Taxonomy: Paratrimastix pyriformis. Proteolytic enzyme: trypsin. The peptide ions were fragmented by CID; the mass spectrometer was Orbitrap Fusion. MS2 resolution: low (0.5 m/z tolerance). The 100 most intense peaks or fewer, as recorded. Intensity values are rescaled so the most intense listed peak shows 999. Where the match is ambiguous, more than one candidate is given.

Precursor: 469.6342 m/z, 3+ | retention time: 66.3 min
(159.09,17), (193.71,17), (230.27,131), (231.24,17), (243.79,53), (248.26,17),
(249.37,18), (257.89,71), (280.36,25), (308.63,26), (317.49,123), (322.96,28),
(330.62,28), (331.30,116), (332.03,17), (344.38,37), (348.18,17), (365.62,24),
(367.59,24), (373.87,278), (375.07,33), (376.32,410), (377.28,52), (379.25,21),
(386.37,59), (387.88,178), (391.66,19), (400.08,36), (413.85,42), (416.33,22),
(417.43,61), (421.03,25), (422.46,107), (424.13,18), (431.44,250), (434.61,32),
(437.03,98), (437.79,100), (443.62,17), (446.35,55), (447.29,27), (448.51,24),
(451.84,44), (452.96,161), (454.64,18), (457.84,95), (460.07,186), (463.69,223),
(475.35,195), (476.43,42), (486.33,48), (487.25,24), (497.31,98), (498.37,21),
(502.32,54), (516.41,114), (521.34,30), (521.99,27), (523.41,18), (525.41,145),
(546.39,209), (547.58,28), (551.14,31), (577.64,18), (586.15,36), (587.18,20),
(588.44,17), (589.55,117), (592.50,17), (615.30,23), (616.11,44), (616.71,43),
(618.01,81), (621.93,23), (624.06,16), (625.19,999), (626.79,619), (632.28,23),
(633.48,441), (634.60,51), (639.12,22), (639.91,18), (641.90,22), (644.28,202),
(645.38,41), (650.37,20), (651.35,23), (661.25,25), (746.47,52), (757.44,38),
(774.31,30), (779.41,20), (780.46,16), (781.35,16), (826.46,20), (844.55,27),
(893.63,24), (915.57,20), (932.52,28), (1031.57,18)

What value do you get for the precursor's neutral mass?
Mass (neutral) 1405.881 Da, computed as (m/z − 1.00728) × 3.

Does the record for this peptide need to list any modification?
Yes, specifically a TMT 6/10/11-plex tag on the N-terminus and a TMT 6/10/11-plex tag on K8.

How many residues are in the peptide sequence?
8 amino acid residues.

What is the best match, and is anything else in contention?
  (tmt)-RQFISAVK(tmt) (0.99)

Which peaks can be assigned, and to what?
317.49  y4^2
331.30  b3^2
373.87  y5^2
376.32  y1
377.28  y1 13C
386.37  b1
387.88  b4^2
422.46  b5-H2O^2
431.44  b5^2
457.84  b6-H2O^2
463.69  prec-H2O^3
475.35  y2
476.43  y2 13C
486.33  a2
497.31  b2-NH3
498.37  b2-NH3 13C
516.41  b7^2
546.39  y3
547.58  y3 13C
633.48  y4 or a3
644.28  b3-NH3
645.38  b3-NH3 13C
746.47  y5
893.63  y6
932.52  b6

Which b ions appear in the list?
b1, b3, b4, b5, b6 and b7.

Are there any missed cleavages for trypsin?
1, C-terminal to R1.

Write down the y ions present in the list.
y1, y2, y3, y4, y5 and y6.

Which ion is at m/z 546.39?
m/z 546.39, ion y3, the last 3 residues (AVK), charge 1+.